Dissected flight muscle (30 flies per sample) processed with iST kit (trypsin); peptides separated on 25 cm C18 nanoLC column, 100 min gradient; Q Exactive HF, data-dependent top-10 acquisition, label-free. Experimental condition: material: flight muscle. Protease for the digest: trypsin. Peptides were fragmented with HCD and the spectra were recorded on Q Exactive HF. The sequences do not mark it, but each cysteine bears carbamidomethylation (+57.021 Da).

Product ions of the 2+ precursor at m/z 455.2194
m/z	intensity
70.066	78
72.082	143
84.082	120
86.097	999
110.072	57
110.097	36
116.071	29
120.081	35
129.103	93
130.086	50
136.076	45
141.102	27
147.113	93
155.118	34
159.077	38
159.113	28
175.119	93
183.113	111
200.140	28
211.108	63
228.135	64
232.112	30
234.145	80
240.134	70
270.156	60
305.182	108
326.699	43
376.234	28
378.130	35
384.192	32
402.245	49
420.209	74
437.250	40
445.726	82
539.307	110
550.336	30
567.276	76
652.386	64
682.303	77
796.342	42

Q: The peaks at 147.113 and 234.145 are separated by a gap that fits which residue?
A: The interval measures 87.032 and matches serine (S), residue mass 87.032.

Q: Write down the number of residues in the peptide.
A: The peptide has 8 residues.

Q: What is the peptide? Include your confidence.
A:
1) LNDFDASK	0.99

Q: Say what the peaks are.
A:
84.082: K-NH3 immonium
86.097: L/I immonium
120.081: F immonium
129.103: y1-H2O
130.086: y1-NH3
147.113: y1
159.077: internal-AS
200.140: a2
211.108: b2-NH3
228.135: b2
234.145: y2
305.182: y3
378.130: internal-DFD
420.209: y4
567.276: y5
682.303: y6
796.342: y7

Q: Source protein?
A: Myosin heavy chain, muscle (Mhc, P05661), residues 1269 to 1276 (shared; other genes: 1).

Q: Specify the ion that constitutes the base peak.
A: It is L/I immonium at m/z 86.097: the immonium ion of leucine or isoleucine.